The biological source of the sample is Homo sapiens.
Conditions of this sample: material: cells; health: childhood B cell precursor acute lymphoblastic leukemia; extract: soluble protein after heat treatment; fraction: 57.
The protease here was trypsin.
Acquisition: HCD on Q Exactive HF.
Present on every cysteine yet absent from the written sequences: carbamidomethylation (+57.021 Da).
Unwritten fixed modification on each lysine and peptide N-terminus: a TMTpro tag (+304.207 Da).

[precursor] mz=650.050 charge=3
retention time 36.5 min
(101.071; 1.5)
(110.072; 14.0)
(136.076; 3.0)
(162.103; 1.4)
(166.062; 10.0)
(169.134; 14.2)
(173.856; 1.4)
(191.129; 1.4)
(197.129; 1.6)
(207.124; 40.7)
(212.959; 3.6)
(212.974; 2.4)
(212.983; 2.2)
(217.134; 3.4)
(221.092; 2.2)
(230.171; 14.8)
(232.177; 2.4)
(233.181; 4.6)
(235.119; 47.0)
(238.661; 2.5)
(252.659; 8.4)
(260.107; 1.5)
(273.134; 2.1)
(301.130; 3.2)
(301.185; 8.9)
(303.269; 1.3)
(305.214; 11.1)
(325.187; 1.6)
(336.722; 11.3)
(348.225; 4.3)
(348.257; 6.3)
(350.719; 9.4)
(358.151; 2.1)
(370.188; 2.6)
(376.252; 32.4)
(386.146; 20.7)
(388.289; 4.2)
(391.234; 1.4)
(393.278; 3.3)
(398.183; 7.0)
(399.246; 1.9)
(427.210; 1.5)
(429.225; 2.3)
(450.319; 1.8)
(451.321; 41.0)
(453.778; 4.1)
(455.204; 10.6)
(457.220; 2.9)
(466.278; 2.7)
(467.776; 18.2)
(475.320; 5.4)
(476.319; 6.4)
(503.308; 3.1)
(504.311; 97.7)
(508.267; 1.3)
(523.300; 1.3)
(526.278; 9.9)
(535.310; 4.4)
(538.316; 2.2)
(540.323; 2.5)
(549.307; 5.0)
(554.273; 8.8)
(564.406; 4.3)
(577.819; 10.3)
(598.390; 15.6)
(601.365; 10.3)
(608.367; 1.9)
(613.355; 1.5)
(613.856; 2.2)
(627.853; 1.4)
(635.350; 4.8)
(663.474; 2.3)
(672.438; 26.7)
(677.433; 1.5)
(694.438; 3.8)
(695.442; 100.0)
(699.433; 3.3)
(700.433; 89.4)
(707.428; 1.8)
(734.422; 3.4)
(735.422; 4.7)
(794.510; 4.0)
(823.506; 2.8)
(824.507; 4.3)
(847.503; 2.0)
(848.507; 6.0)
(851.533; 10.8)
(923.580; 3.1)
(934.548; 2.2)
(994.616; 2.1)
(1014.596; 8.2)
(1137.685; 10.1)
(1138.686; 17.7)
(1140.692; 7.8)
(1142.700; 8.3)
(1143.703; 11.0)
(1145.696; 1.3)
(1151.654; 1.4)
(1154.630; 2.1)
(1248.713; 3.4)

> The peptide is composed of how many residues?
12 residues in total.

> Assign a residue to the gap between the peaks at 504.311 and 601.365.
The distance between the peaks is 97.054, which fits the residue mass of proline (P), 97.053.

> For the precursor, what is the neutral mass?
Taking the proton mass 1.00728 off the m/z and then multiplying by 3 gives 1947.128 Da.

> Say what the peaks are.
y1 +K 451.321, y2 +F 598.390, y3 +P 695.442, y3++ 348.225, y4 +V 794.510, y5 +G 851.533, y6 +Y 1014.596, y7 +H 1151.654, y8 +P 1248.713, b1 +A 376.252, b2 +Q 504.311, b3 +P 601.365, b4 +V 700.433, b6 +PH 934.548, b6++ 467.776, b7++ +Y 549.307, b8 +G 1154.630, b8++ 577.819, y3-H2O 677.433, a1 348.257, a2 476.319, a4 672.438, int. PV-CO 169.134, int. PV 197.129, int. PH-CO 207.124, int. YG 221.092, int. PH 235.119, int. HY-CO 273.134, int. HY 301.130, int. QPV 325.187, int. HYG 358.151, int. PHY 398.183, int. PHYG 455.204, int. HYGV 457.220, int. PHYGV 554.273, immonium Q 101.071, immonium H 110.072, immonium Y 136.076, intact tag 305.214

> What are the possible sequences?
- AQPVPHYGVPFK (firm, 99%)

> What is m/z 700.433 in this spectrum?
The identity of the m/z 700.433 peak is b4: the first 4 residues (AQPV), charge 1+.

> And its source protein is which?
Targeting protein for Xklp2 (TPX2, Q9ULW0), residues 513 to 524.

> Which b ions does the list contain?
b1, b2, b3, b4, b6, b7 and b8.

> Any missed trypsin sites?
Zero.